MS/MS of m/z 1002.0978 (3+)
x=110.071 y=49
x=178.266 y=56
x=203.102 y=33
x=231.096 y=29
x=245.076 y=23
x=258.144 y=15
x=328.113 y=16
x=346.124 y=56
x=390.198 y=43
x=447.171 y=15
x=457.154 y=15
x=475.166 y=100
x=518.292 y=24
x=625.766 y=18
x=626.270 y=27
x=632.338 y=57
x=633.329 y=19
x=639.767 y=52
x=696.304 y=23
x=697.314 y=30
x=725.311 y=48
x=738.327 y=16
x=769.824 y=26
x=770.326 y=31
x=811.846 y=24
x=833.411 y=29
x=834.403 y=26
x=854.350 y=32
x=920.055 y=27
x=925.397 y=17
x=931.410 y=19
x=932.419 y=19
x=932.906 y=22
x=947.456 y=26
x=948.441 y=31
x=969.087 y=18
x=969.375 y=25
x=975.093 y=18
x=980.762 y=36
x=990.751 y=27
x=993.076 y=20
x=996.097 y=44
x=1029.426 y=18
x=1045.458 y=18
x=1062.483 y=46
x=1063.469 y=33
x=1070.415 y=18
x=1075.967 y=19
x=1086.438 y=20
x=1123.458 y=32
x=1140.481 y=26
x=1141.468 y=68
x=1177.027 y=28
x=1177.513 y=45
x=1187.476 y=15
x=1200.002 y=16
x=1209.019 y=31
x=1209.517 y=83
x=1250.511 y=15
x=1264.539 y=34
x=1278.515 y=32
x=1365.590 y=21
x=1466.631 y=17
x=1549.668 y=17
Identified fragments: 110.071 (immonium H), 203.102 (a2), 231.096 (b2), 245.076 (internal-ED), 258.144 (y2-H2O), 328.113 (b3-H2O), 346.124 (b3), 390.198 (y3), 447.171 (a4), 457.154 (b4-H2O), 475.166 (b4), 518.292 (y4), 632.338 (y5), 639.767 (b11^2), 696.304 (b12^2), 697.314 (a6), 725.311 (b6), 769.824 (b13^2), 770.326 (b13^2+i), 833.411 (y7), 854.350 (b7), 925.397 (y24^3), 931.410 (y8-NH3), 932.419 (y16^2), 948.441 (y8), 969.375 (b8), 980.762 (parent-CH4SO^3), 996.097 (parent-H2O^3), 1045.458 (y9-NH3), 1062.483 (y9), 1070.415 (b9), 1075.967 (y19^2), 1086.438 (b19^2), 1123.458 (b10-H2O), 1140.481 (y20^2), 1141.468 (b10), 1177.513 (y10), 1200.002 (y21-H2O^2), 1209.019 (y21^2), 1209.517 (y21^2+i), 1264.539 (y11), 1278.515 (b11), 1365.590 (y12), 1466.631 (y13), 1549.668 (y14-CH4SO)
Possible peptides:
- TEDEIHEDTAHLM(ox)TTSN(deam)NN(deam)SNNKNEK (prob. 30%)
- TEDEIHEDTAHLM(ox)TTSN(deam)N(deam)NSNNKNEK (prob. 30%)
- TEDEIHEDTAHLM(ox)TTSN(deam)NNSN(deam)NKNEK (prob. 20%)
- TEDEIHEDTAHLM(ox)TTSNN(deam)N(deam)SNNKNEK (prob. 5%)

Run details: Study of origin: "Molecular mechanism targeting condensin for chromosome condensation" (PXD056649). Species of origin: Saccharomyces cerevisiae. Crosslinking mass spectrometry of recombinant budding yeast proteins to map how the shugoshin Sgo1 binds the condensin subunit Ycg1. Full-length Sgo1 with the condensin holo-complex, and an Sgo1 fragment (350-590) with a Ycg1-Brn1 subcomplex, were crosslinked with BS3 or EDC and the crosslinked bands were digested and analysed. The sample: material: recombinant Sgo1 (350-590) with Ycg1 (6-932, delta 499-555)-Brn1 (384-529); treatment: BS3 crosslinking; extract: gel band, trypsin digest. Proteins were proteolysed with trypsin. Recorded on Orbitrap Fusion Lumos.